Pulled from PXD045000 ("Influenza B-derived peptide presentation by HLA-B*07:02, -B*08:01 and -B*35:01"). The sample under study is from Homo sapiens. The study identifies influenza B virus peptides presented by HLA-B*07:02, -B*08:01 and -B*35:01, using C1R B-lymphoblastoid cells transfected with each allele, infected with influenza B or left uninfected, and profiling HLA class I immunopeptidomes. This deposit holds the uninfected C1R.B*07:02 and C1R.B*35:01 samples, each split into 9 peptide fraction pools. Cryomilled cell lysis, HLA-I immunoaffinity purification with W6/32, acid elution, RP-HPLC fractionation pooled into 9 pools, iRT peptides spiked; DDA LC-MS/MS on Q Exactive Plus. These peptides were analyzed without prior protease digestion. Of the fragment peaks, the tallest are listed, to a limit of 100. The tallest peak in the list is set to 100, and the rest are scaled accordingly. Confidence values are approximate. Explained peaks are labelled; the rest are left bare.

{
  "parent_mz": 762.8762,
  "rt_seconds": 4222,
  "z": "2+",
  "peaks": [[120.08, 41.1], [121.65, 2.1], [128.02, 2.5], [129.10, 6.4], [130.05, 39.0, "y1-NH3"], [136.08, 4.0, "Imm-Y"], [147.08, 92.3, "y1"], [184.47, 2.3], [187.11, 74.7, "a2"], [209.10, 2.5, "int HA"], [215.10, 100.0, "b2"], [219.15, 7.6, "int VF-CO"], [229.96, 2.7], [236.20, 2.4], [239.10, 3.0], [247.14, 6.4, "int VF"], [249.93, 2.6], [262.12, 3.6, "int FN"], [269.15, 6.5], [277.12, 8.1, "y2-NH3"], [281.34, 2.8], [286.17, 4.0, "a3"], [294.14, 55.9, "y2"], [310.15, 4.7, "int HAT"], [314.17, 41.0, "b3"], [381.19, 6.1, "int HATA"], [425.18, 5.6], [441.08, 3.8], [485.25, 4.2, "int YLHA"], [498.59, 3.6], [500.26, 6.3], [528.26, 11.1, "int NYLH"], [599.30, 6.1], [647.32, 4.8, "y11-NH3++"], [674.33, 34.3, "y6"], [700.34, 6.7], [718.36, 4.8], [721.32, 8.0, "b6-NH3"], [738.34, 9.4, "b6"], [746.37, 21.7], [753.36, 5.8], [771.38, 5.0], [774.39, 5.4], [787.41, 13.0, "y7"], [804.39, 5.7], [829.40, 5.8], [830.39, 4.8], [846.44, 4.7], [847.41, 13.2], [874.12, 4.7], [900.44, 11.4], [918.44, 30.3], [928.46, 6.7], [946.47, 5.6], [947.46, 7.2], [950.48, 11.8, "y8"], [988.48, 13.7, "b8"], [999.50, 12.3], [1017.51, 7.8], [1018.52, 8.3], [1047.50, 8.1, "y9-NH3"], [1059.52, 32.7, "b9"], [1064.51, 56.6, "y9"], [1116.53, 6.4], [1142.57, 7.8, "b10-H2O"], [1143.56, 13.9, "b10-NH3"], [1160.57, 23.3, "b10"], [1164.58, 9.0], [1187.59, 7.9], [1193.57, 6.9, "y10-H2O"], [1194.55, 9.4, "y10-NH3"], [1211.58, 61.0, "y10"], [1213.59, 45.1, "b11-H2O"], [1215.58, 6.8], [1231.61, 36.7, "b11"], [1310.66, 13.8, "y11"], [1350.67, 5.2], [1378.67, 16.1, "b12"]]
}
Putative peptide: DVVFNYLHATAFQ
How sure: 0.99
Modifications: none
Elemental formula: C72H101N17O20
Theoretical neutral mass: 1523.7409 Da
Precursor error: -2.0 ppm
Intensity explained: 74%
Bond coverage: 11 of 12
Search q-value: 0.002
Protein: Cytochrome b-c1 complex subunit 1, mitochondrial (UQCRC1, P31930)
Protein positions: 181-193
Taxon: Homo sapiens